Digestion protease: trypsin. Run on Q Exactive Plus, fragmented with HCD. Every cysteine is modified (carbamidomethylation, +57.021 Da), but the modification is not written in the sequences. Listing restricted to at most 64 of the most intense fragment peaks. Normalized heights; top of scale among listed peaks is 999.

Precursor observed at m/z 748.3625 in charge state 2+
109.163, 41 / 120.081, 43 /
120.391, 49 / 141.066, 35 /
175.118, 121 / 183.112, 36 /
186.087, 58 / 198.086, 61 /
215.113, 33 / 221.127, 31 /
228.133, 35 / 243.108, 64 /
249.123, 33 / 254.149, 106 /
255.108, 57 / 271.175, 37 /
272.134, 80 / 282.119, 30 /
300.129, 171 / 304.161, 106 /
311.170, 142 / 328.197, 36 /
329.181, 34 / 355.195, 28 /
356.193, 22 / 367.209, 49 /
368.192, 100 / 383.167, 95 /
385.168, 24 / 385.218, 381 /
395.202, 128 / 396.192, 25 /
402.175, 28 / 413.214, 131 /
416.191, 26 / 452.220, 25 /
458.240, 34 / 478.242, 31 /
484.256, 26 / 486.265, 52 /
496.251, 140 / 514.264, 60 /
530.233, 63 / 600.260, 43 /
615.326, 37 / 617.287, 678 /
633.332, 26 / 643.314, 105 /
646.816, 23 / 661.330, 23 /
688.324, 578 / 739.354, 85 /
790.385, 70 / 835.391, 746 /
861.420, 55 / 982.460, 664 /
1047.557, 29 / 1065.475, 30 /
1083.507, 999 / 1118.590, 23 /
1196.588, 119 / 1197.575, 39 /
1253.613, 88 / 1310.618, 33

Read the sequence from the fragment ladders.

The neutral mass calculated from the precursor m/z 748.3625 and charge 2+ is 1494.710 Da.

y series, C-terminal end first, starting from the mass of water plus a proton (19.018):
y1 175.118: +156.100 = R
y2 304.161: +129.043 = E
y? 617.287: +313.126 = a stretch that the mass alone does not identify
y? 688.324: +71.037 = A
y? 835.391: +147.067 = F
y? 982.460: +147.069 = F
y? 1083.507: +101.047 = T
y? 1196.588: +113.081 = L/I
y? 1253.613: +57.025 = G
Going from the last y ion to the whole peptide (MH+): 242.10 = a mass that would fit N + Q

b fragments, read from the N-terminus, starting with one proton (1.007):
b? 186.087: +185.080 = a mass that would fit A + N, or G + Q
b? 243.108: +57.021 = G
b? 300.129: +57.021 = G
b? 413.214: +113.085 = L/I
b? 514.264: +101.050 = T
b? 661.330: +147.066 = F

Putting the steps together: [185.080 Da]GGLTFFA[313.126 Da]ER. This is not a full sequence. I and L are not distinguished.

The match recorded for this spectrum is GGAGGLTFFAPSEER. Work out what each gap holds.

Gap 185.080 -> GGA (185.080)
Gap 313.126 -> PSE (313.127)
Peptide mass: 1494.710 Da (calculated).

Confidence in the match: secure
Peak assignments:
* 175.118 = y1
* 304.161 = y2
* 617.287 = y5
* 688.324 = y6
* 835.391 = y7
* 982.460 = y8
* 1083.507 = y9
* 1196.588 = y10
* 1253.613 = y11
* 186.087 = b3
* 243.108 = b4
* 300.129 = b5
* 413.214 = b6
* 514.264 = b7
* 661.330 = b8
* 600.260 = y5-NH3
* 646.816 = y12-H2O++
* 282.119 = b5-H2O
* 395.202 = b6-H2O
* 496.251 = b7-H2O
* 643.314 = b8-H2O
* 790.385 = b9-H2O
* 861.420 = b10-H2O
* 215.113 = a4
* 272.134 = a5
* 385.218 = a6
* 486.265 = a7
* 633.332 = a8
* 739.354 = precursor-H2O++
* 221.127 = int(TF-CO)
* 228.133 = int(GGL)
* 249.123 = int(TF)
* 329.181 = int(GGLT)
* 385.168 = int(APSE)
* 396.192 = int(TFF)
* 120.081 = F immonium